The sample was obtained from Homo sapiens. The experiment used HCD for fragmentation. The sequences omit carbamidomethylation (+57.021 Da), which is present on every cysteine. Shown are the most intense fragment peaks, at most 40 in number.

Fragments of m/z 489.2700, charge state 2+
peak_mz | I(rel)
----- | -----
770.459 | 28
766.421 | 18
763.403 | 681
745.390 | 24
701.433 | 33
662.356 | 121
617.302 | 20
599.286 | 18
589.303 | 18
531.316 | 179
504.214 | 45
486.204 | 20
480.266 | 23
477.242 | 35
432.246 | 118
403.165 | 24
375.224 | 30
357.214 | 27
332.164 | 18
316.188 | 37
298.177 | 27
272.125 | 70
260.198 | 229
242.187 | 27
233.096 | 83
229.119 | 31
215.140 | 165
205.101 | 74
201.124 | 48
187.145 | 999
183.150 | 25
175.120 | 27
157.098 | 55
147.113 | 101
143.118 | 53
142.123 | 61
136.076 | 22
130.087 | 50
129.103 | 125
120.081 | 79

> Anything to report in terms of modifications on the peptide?
Modifications to report: none.

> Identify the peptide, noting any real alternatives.
TITMVGDLK - very high

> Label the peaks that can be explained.
129.103 -> y1-H2O; 130.087 -> y1-NH3; 147.113 -> y1; 157.098 -> int(VG); 187.145 -> a2; 201.124 -> int(DL-CO); 205.101 -> int(TM-CO); 215.140 -> b2; 229.119 -> int(DL); 233.096 -> int(TM); 242.187 -> y2-H2O; 260.198 -> y2; 272.125 -> int(VGD); 298.177 -> b3-H2O; 316.188 -> b3; 332.164 -> int(TMV); 357.214 -> y3-H2O; 375.224 -> y3; 403.165 -> int(MVGD); 432.246 -> y4; 480.266 -> parent-H2O++; 531.316 -> y5; 662.356 -> y6; 745.390 -> y7-H2O; 763.403 -> y7

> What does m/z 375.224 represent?
That's y3 at m/z 375.224, in other words the last 3 residues (DLK), charge 1+.

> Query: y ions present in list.
y1, y2, y3, y4, y5, y6 and y7.

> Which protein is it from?
Multifunctional protein CAD (CAD, P27708), residues 2074 to 2082.